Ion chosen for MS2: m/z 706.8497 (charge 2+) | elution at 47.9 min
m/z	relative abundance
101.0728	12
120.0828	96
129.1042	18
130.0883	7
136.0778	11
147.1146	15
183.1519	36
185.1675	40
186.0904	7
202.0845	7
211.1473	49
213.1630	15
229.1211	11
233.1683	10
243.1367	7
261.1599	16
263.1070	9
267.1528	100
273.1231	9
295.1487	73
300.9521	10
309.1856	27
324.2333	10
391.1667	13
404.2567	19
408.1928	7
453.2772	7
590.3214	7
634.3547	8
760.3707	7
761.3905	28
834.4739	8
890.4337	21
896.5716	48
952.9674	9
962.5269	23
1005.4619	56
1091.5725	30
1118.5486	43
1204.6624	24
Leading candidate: FFIDEGNADGSLK
Chance of being right: 99%
Modifications: none
Formula: C63H93N15O22
Precursor error: +16.2 ppm
Explained intensity: 53%
Measured neutral mass: 1411.685 Da
Residues the ladder does not order: G6-N7, A8-D9, G10-L12
Labelled peaks:
120.08,imm F
129.10,y_1-H2O
130.09,y_1-NH3
147.11,y_1
186.09,int. NA
229.12,int. ID
267.15,a_2
295.15,b_2
404.26,y_4
590.32,y_6
761.39,y_8
890.43,y_9
1005.46,y_10
1118.55,y_11

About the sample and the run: Conditions of this sample: material: bacterial cells; medium: meat simulation medium; time: exponential growth phase. Protein cleavage by trypsin. Data were collected with HCD fragmentation on Q Exactive HF-X.